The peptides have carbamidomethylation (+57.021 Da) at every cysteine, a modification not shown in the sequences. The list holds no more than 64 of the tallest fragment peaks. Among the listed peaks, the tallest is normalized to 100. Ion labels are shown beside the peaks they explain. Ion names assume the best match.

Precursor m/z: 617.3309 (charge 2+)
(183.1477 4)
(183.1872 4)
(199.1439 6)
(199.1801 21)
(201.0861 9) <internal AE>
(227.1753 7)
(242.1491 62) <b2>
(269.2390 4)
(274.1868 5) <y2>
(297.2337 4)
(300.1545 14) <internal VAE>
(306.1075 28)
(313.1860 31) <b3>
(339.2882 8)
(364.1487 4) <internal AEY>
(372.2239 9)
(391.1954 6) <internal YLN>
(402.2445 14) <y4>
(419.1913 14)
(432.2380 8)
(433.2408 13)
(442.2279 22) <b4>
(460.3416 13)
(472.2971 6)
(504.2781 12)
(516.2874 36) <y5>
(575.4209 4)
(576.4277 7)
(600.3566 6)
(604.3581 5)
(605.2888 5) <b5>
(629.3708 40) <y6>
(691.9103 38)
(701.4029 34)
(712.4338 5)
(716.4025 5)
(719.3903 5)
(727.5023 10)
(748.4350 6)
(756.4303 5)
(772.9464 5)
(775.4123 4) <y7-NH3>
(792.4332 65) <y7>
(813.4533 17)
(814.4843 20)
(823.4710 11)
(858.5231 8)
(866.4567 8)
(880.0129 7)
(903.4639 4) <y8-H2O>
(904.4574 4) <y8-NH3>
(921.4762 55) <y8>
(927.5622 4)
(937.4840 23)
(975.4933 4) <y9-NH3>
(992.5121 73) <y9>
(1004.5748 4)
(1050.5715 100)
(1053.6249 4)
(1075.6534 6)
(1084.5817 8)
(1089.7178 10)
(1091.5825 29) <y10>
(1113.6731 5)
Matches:
1) (carb)-VVAEYLNGAVR (confidence 99%)
PTMs: carbamylation on the N-terminus
Mass error: -3.3 ppm
Share of listed intensity explained: 48%
Backbone bonds with an ion: 8 of 10
Protein's organism: Homo sapiens
Neutral mass: 1232.647 Da
Order not shown by the fragments: G8-A9, V10-R11

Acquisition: Source organism: Homo sapiens. Experimental condition: strain: BT-474; material: cultured breast cancer cells; extract: full proteome, hydrophilic strong anion exchange fractionation; fraction: 7. Proteins were cut into peptides with trypsin. Fragmentation technique: HCD.